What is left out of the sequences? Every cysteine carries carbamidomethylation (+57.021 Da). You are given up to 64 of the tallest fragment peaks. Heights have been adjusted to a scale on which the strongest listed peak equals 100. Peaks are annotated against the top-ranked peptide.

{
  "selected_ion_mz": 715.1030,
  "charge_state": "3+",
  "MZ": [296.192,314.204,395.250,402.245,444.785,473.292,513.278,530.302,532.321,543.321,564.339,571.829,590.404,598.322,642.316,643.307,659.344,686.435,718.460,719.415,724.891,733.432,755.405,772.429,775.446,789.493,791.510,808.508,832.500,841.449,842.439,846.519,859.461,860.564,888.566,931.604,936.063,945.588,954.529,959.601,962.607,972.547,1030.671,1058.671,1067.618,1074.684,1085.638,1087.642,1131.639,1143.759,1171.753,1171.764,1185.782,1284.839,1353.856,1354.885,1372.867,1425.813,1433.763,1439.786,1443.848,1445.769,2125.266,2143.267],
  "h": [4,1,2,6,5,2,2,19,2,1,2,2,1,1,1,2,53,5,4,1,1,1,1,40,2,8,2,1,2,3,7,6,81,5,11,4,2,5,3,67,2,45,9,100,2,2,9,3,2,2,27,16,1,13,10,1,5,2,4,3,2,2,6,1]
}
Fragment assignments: 314.204 = internal ILS; 395.250 = b7++; 402.245 = y3; 444.785 = b8++; 513.278 = y4-NH3; 530.302 = y4; 543.321 = y9++; 590.404 = b5; 642.316 = y5-NH3; 659.344 = y5; 686.435 = b13++; 718.460 = b6; 755.405 = y6-NH3; 772.429 = y6; 789.493 = b7; 841.449 = y7-H2O; 842.439 = y7-NH3; 859.461 = y7; 860.564 = a8; 888.566 = b8; 931.604 = a9; 954.529 = y8-H2O; 959.601 = b9; 972.547 = y8; 1030.671 = a10; 1058.671 = b10; 1067.618 = y9-H2O; 1085.638 = y9; 1143.759 = a11; 1171.753 = b11; 1284.839 = b12; 1353.856 = b13-H2O
Candidate: LLILHQAVAVILSLEQQVR (almost certain)
Calculated mass: 2142.2889 Da
Explained intensity: 86%
Bond coverage: 12 of 18
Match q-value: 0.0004
Precursor neutral mass: 2142.287 Da
Order not fixed by the main ion series: L1-H5, Q17-R19

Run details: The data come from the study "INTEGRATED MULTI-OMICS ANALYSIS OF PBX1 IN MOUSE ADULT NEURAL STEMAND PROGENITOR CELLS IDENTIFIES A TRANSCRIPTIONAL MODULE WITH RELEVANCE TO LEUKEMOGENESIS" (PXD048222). The sample under study is from Mus musculus. Proteolytic enzyme: trypsin. The instrument in this experiment was timsTOF Pro 2. Note that fragments of known charge are reported as if singly charged.